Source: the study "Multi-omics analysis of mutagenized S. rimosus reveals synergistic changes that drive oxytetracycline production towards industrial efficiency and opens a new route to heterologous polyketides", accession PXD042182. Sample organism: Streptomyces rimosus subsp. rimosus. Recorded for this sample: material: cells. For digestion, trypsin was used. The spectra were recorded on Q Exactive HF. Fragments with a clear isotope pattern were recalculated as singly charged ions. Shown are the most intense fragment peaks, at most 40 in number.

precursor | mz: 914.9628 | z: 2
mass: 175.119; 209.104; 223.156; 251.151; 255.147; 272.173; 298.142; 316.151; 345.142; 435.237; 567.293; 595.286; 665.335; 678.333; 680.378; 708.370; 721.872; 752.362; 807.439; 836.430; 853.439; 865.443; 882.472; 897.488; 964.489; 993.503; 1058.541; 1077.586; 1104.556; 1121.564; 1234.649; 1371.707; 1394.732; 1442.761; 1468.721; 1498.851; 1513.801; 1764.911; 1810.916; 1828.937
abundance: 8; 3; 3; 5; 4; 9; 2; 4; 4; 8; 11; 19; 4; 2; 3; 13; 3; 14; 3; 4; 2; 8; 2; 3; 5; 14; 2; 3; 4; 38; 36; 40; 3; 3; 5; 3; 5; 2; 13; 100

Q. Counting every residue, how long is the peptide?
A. The peptide is 16 residues long.

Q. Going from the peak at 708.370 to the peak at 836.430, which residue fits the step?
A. The observed gap, 128.060, agrees with the residue mass of glutamine (Q), 128.059.

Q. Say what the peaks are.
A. 175.119 -> y1 | 209.104 -> int. AH | 223.156 -> int. HL-CO | 251.151 -> int. HL | 255.147 -> y2-NH3 | 272.173 -> y2 | 298.142 -> b3-H2O | 316.151 -> b3 | 345.142 -> int. SDAA | 435.237 -> y3 | 567.293 -> a6 | 595.286 -> b6 | 665.335 -> y5 | 680.378 -> a7 | 708.370 -> b7 | 721.872 -> y12(2+) | 752.362 -> y6 | 836.430 -> b8 | 865.443 -> y7 | 964.489 -> b9 | 993.503 -> y8 | 1121.564 -> y9 | 1234.649 -> y10 | 1371.707 -> y11 | 1828.937 -> precursor

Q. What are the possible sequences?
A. LSDAAHLQQISTEYPR, 99%

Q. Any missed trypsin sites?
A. The peptide contains none.

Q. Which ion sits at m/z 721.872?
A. Identity of m/z 721.872: y12(2+) - the last 12 residues (AHLQQISTEYPR), charge 2+.

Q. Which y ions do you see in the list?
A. y1, y2, y3, y5, y6, y7, y8, y9, y10, y11 and y12.

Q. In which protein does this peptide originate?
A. NYN domain protein (SRIMR7_30740, A0ABY3Z8W1), residues 365 to 380.